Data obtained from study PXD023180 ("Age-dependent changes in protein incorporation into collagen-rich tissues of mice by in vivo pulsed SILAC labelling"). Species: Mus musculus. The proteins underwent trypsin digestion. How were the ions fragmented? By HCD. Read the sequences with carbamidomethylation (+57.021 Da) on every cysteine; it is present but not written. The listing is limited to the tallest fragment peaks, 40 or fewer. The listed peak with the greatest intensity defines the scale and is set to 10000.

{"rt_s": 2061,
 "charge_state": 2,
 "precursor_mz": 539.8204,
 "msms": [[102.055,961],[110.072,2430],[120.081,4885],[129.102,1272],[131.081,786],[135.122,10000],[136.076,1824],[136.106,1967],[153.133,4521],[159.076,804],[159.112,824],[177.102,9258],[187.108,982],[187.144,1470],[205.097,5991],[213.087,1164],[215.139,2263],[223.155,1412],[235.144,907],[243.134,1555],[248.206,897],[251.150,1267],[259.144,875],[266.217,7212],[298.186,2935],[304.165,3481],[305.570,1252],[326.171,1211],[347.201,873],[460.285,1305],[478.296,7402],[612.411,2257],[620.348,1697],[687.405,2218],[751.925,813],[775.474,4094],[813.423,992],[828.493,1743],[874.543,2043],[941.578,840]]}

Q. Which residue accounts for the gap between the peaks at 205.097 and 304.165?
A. The gap is 99.068, which matches valine (V), residue mass 99.068.

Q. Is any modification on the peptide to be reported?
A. Yes. What should be reported: a heavy SILAC label on K5 and a heavy SILAC label on K9.

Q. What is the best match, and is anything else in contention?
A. GFVYK(+6)PDLK(+6) (prob. 0.99)

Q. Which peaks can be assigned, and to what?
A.
ion	m/z
immonium F	120.081
y1-H2O	135.122
immonium Y	136.076
y1-NH3	136.106
y1	153.133
a2	177.102
b2	205.097
int. PD	213.087
y2-H2O	248.206
y2	266.217
int. YK(+6)	298.186
b3	304.165
int. PDL	326.171
int. K(+6)PD	347.201
y4-H2O	460.285
y4	478.296
y5	612.411
y6	775.474
b7	813.423
y7	874.543

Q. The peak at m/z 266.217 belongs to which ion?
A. The signal at m/z 266.217 is annotated y2: the last 2 residues (LK), charge 1+.

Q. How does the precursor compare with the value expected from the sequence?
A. The calculated m/z comes out at 539.8203, for an error of +0.1 ppm.

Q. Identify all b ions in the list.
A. b2, b3 and b7.